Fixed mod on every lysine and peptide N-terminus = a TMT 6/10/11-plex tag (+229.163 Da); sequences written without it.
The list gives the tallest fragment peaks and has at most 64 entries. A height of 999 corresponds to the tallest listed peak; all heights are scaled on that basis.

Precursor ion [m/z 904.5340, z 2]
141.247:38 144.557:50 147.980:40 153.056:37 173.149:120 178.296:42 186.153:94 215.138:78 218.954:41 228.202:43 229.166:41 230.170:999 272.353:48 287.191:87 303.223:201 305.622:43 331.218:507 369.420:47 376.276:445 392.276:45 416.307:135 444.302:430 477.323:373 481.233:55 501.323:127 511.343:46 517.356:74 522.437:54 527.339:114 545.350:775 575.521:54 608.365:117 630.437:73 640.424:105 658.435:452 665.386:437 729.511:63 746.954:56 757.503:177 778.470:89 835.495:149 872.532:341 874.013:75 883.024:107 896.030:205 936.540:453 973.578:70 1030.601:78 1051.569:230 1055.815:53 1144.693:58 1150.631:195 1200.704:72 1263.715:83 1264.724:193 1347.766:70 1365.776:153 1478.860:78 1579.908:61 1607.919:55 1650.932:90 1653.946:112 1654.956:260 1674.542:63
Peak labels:
y1 +K	376.276
y2 +T	477.323
y3 +M	608.365
y4 +G	665.386
y5 +I	778.470
y6 +G	835.495
y7 +T	936.540
y8 +D	1051.569
y9 +V	1150.631
y10 +L	1263.715
b1 +T	331.218
b2 +L	444.302
b3 +T	545.350
b4 +L	658.435
b5 +V	757.503
b6 +D	872.532
b7 +T	973.578
b8 +G	1030.601
b10 +IG	1200.704
b3-H2O	527.339
b4-H2O	640.424
a1	303.223
a2	416.307
a3	517.356
a4	630.437
a5	729.511
p-NH3^2	896.030
LT internal	215.138
whole tag	230.170
Call: TLTLVDTGIGMTK
Estimated probability: 50%
Could also be: TLTIVDTGIGMTK 50%
Neutral mass: 1807.053 Da

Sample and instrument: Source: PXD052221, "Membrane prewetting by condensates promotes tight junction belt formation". Sample from Canis lupus familiaris. Proteolysis was carried out with trypsin. Instrument of acquisition: Orbitrap Fusion Lumos.